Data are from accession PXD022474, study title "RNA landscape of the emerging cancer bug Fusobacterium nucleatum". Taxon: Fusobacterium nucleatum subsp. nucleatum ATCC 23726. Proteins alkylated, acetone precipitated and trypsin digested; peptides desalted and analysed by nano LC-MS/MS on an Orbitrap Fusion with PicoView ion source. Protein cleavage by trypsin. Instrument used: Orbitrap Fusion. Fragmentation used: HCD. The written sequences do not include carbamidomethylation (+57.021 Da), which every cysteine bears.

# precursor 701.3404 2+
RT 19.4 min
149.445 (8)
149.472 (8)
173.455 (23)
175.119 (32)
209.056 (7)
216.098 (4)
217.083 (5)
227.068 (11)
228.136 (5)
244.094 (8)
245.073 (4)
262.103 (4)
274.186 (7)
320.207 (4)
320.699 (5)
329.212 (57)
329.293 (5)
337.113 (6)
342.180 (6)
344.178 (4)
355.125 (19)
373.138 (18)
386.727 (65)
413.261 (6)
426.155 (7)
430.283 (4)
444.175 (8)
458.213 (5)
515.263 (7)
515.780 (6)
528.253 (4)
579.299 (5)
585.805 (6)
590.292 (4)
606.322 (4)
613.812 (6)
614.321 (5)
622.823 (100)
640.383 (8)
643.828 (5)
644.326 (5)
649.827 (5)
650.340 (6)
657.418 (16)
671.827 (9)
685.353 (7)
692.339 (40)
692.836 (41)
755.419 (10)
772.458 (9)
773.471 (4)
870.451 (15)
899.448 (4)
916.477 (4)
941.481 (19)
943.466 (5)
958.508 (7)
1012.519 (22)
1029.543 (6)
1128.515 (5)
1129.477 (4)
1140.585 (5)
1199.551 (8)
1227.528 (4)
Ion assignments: y1 +R = 175.119; y2 +V = 274.186; y3 +R = 430.283; y5 +QV = 657.418; y6++ +D = 386.727; y8 +AD = 958.508; y9 +A = 1029.543; y10++ +Q = 579.299; y11++ +S = 622.823; b2 +[Acetyl]-DS = 245.073; b3 +Q = 373.138; b4 +A = 444.175; y3-NH3 = 413.261; y5-NH3 = 640.383; y6-NH3 = 755.419; y7-NH3 = 870.451; y8-NH3 = 941.481; y9-NH3 = 1012.519; y10-NH3 = 1140.585; y11-H2O++ = 613.812; b2-H2O = 227.068; b3-H2O = 355.125; b4-H2O = 426.155; a2 = 217.083; prec-H2O++ = 692.339; prec-NH3++ = 692.836; int(SQ) = 216.098; int(QV) = 228.136; int(DQ) = 244.094
Candidate: [Acetyl]-DSQAADDQVRVR - 0.85
Modifications: acetylation on the N-terminus; Formula: C55H92N20O23; Theoretical neutral mass: 1400.6644 Da; Error: +1.3 ppm; Matched intensity: 66%; Cleavages seen: 9 of 11; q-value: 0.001; Residues whose order the peaks leave open: A5-D6, Q8-V9